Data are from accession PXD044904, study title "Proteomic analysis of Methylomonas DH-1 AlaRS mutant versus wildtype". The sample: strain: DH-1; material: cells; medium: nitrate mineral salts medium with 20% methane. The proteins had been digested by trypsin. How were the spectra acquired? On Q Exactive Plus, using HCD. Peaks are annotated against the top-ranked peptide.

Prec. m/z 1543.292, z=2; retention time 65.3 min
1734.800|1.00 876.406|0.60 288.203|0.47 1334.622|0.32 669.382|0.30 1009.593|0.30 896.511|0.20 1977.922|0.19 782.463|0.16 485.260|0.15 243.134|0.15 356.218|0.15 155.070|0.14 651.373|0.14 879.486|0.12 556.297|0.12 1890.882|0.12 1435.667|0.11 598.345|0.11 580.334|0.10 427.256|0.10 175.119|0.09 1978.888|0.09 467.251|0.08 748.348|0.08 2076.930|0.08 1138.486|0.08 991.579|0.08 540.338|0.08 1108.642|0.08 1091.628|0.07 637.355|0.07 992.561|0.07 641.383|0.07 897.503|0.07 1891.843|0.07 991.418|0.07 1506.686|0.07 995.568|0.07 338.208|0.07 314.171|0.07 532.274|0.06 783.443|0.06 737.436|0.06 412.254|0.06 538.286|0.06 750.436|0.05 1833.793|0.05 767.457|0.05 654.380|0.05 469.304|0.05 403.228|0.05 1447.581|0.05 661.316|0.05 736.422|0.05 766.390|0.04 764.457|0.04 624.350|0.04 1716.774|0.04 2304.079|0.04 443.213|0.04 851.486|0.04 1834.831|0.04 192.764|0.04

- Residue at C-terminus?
  Residue: arginine (R).

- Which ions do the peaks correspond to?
  y1	175.119
y2	288.203
y3	403.228
y4	532.274
y5	661.316
y6	748.348
y8	876.406
y12	1334.622
y13	1435.667
y16	1734.800
y18	1890.882
y19	1977.922
b2	243.134
b3	356.218
b4	485.260
b5	598.345
b6	669.382
b7	782.463
b8	896.511
b9	1009.593
y16-H2O	1716.774
b3-H2O	338.208
b4-H2O	467.251
b5-H2O	580.334
b6-H2O	651.373
b7-H2O	764.457
b8-NH3	879.486
b9-H2O	991.579
b9-NH3	992.561
b10-NH3	1091.628
a6	641.383
internal ELA	314.171
internal LALN	412.254
internal LELA	427.256
internal ILEL	469.304

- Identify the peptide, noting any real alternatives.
  EILELALNLVSGVPMATPVFDGASEEDIR
Assignment confidence: 99%
Other candidates: none in contention